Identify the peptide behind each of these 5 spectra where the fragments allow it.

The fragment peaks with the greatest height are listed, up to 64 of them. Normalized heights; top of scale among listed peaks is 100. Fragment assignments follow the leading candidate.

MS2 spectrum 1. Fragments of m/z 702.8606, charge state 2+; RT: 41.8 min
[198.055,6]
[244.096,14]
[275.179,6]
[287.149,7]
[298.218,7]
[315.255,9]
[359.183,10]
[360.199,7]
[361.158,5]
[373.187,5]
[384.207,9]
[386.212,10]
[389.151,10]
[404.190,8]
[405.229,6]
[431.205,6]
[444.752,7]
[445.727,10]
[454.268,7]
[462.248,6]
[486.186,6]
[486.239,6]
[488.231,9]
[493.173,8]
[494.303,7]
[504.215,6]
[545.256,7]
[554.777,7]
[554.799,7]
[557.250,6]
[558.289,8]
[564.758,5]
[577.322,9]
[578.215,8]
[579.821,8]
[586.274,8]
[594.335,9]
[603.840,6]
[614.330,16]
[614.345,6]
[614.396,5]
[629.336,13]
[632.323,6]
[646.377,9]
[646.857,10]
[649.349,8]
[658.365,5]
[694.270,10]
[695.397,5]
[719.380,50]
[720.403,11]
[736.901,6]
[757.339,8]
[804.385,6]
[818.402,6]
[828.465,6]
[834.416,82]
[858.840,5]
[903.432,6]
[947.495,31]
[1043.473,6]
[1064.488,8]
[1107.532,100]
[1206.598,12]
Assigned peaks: y2 +QK = 275.179 | y6 = 719.380 | y6^2 = 360.199 | y7 +D = 834.416 | y8 +I = 947.495 | y9 +C[Carbamidomethyl] = 1107.532 | y10 +V = 1206.598 | b3 +VVV = 298.218 | y3-H2O = 386.212 | y9-H2O^2 = 545.256
Candidates: {"VVVC[Carbamidomethyl]IDPAFEQK": "90%"}
Molecular formula: C63H101N15O19S | Calculated mass: 1403.7119 Da | Precursor error: -3.7 ppm | Explained intensity: 43% | Backbone bonds with an ion: 6 of 11

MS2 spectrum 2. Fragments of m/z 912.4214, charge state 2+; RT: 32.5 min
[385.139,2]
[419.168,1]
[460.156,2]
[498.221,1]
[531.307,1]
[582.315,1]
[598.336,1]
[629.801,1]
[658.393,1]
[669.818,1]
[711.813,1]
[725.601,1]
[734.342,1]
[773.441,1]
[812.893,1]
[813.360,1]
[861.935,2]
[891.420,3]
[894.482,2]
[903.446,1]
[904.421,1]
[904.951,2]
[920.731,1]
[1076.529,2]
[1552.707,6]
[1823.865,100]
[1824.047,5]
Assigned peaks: y7 = 891.420 | y9 +GK = 1076.529 | y13 = 1552.707
Candidates: {"SIASEMEGKTEEEVER": "60%", "something unlisted": "40%"}

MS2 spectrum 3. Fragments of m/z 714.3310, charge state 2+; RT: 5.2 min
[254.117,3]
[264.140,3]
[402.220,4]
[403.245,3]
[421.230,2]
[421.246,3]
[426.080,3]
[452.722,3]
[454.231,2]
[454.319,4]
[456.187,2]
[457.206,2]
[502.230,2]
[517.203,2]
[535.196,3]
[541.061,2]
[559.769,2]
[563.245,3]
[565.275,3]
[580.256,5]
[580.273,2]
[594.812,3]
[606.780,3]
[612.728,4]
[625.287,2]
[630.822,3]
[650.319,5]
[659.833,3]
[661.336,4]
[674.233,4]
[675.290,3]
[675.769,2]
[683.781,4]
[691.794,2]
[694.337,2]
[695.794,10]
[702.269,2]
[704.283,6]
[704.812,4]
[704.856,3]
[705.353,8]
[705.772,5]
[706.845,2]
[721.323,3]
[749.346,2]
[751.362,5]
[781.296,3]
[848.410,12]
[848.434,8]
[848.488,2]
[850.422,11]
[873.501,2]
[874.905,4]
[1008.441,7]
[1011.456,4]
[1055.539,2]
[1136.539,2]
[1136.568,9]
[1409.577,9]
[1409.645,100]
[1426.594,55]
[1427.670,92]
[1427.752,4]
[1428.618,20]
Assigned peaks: y6 = 751.362 | y7 +P = 848.410 | y8 +C[Carbamidomethyl] = 1008.441 | y9 +K = 1136.539 | b4 = 580.256 | y9-H2O^2 = 559.769 | b3-H2O = 402.220 | parent = 1427.670
Candidates: {"QYKC[Carbamidomethyl]PSC[Carbamidomethyl]SNKR": "90%"}
Molecular formula: C57H94N20O19S2 | Calculated mass: 1426.6446 Da | Precursor error: +2.0 ppm | Explained intensity: 26% | Backbone bonds with an ion: 4 of 10

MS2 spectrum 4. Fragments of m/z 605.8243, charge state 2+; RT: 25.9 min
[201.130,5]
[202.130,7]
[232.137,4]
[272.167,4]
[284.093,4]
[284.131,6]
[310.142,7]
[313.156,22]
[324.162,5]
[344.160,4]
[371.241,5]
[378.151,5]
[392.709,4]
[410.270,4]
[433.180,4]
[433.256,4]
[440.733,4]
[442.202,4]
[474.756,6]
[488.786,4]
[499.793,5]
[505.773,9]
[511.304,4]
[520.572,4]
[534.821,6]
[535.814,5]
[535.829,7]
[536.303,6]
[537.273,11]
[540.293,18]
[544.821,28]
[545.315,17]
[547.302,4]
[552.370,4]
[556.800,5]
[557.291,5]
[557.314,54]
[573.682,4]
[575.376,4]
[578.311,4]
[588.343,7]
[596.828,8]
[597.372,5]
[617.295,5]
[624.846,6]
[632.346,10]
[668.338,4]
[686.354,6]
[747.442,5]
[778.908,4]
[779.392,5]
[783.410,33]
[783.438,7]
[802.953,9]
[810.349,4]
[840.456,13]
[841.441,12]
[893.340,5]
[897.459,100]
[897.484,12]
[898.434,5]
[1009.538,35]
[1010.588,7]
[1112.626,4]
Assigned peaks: y2 +GR = 232.137 | y5 +PVE = 557.314 | y6 +E = 686.354 | y7 +P = 783.410 | y9 +GG = 897.459 | y10^2 +I = 505.773 | b4 = 371.241 | y3-NH3 = 344.160 | y5-NH3 = 540.293 | y6-H2O = 668.338 | y11-H2O^2 = 547.302 | parent-H2O^2 = 596.828 | PEP internal = 324.162
Candidates: {"VTIGGPEPVEGR": "99%"}
Molecular formula: C52H87N15O18 | Calculated mass: 1209.6354 Da | Precursor error: -1.1 ppm | Explained intensity: 40% | Backbone bonds with an ion: 7 of 11

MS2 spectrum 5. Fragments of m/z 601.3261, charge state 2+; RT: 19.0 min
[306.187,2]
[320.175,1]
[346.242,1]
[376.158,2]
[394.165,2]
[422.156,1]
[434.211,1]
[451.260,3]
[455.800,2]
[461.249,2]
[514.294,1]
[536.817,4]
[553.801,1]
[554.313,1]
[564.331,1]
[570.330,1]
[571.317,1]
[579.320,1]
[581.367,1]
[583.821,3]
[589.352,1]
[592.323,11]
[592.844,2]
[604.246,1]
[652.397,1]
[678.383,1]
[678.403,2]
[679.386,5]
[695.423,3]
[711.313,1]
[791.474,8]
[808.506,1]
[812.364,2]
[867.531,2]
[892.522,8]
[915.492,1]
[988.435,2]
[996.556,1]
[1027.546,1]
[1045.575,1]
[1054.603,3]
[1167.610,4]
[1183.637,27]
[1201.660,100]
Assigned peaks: y4 = 581.367 | y6 +IN = 808.506 | b3 +EYT = 394.165 | b8 = 1027.546 | y3-NH3 = 451.260 | y4-NH3 = 564.331 | y5-NH3 = 678.383 | y6-NH3 = 791.474 | y7-NH3 = 892.522 | y8-H2O = 1054.603 | parent-H2O^2 = 592.323
Candidates: {"EYTINLHRR": "90%"}
Molecular formula: C52H84N18O15 | Calculated mass: 1200.6364 Da | Precursor error: +1.1 ppm | Explained intensity: 18% | Backbone bonds with an ion: 3 of 8

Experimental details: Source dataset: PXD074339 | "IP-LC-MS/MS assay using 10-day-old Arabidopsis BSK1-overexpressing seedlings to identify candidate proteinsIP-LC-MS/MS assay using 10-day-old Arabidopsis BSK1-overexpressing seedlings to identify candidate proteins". The analysed material came from Arabidopsis thaliana. Recorded for this sample: material: seedlings; time: 10 days; extract: anti-GFP immunoprecipitation. The protease here was trypsin. Acquisition: CID on timsTOF Pro.